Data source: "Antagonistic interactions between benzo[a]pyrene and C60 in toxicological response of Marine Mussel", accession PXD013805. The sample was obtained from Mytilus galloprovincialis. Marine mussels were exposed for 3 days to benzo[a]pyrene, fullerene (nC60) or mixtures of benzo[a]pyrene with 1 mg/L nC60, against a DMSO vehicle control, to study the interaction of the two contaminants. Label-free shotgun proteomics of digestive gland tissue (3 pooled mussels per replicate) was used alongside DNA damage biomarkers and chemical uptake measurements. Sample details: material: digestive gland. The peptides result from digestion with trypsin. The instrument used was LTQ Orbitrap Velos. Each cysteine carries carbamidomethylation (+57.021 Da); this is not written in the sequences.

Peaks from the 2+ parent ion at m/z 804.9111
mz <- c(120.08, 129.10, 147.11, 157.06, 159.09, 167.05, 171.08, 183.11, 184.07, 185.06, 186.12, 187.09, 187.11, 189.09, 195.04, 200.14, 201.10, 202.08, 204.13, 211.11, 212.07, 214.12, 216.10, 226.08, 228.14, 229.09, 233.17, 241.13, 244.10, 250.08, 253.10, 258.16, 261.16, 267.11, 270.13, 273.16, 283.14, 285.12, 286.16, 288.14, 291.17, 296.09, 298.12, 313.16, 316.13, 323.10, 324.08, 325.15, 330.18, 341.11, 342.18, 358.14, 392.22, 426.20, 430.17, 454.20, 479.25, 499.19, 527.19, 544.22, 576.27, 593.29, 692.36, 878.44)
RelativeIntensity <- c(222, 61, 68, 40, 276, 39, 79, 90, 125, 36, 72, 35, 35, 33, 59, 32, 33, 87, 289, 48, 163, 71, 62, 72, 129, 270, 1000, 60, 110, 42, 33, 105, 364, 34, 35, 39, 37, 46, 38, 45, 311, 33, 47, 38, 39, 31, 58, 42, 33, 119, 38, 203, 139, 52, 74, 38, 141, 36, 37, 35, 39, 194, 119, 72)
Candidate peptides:
  LFINNEWVNSTSGK, probability 0.99
Chemical formula: C72H109N19O23
Calculated mass: 1607.7944 Da
Matched intensity: 80%
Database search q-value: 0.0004
Taxon: Mytilus galloprovincialis
Order not fixed by the main ion series: L1-F2, I3-E6
Peak annotations: 233.17: a2 | 261.16: b2 | 291.17: y3 | 204.13: y2 | 159.09: imm. W | 229.09: internal NN | 120.08: imm. F | 358.14: internal NNE | 593.29: y6 | 479.25: y5 | 392.22: y4 | 228.14: internal IN | 184.07: internal NS-H2O | 692.36: y7 | 244.10: internal NE | 258.16: internal WV-CO | 202.08: internal NS | 171.08: internal ST-H2O | 430.17: internal NEW | 226.08: internal NE-H2O | 878.44: y8 | 186.12: y2-H2O | 214.12: internal VN | 147.11: y1 | 216.10: internal NE-CO | 129.10: y1-H2O | 298.12: internal EW-H2O | 288.14: internal EW-CO | 273.16: y3-H2O | 576.27: y6-NH3 | 316.13: internal EW | 342.18: internal INN | 286.16: internal WV | 544.22: internal NNEW | 187.11: y2-NH3 | 189.09: internal ST | 201.10: internal NN-CO | 200.14: internal IN-CO